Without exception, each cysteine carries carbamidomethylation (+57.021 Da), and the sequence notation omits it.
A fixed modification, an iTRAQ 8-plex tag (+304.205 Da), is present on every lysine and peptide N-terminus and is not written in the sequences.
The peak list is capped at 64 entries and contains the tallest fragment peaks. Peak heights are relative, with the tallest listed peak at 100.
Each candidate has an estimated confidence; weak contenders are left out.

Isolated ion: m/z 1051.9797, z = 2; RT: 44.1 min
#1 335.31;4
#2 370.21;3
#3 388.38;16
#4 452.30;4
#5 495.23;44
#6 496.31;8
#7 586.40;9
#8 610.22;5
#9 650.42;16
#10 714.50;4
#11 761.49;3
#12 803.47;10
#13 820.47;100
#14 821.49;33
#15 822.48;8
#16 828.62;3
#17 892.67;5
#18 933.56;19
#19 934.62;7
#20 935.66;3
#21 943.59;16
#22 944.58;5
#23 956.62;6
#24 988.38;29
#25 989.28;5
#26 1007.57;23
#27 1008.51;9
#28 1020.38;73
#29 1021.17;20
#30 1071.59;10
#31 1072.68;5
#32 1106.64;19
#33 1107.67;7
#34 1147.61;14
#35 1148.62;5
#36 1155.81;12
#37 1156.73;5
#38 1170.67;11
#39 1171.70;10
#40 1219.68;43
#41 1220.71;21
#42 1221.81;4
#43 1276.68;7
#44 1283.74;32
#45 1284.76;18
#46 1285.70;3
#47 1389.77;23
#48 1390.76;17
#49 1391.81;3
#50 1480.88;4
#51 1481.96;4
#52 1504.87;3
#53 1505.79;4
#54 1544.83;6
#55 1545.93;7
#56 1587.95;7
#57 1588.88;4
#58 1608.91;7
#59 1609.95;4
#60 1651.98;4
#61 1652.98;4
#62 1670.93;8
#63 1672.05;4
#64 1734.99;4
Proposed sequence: M[+15.9949]M[+15.9949]DLEDVIPLDCCR
Posterior probability: 99%
Not ruled out: -
Elemental formula: C78[13C]7H143N22[15N]O30S4
Monoisotopic mass: 2101.9459 Da
Precursor mass error: -0.5 ppm
Matched intensity: 48%
Bonds covered: 11 of 13
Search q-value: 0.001
Residues the ladder does not order: P9-L10, C13-R14
Peak identities:
335.31,y2
452.30,b1
495.23,y3
496.31,y3 iso1
610.22,y4
714.50,b3
803.47,y6-NH3
820.47,y6
821.49,y6 iso1
933.56,y7
934.62,y7 iso1
956.62,b5
1071.59,b6
1072.68,b6 iso1
1147.61,y9
1148.62,y9 iso1
1170.67,b7
1276.68,y10
1283.74,b8
1284.76,b8 iso1
1389.77,y11
1390.76,y11 iso1
1504.87,y12
1505.79,y12 iso1
1608.91,b11
1609.95,b11 iso1

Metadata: organism=Rattus rattus. Conditions of this sample: material: INS-1E insulinoma cells; strain: INS-1E. Protease used: trypsin. MS/MS on LTQ Orbitrap Velos, fragmentation by CID. Low-resolution MS/MS; allow 0.5 m/z on fragment masses.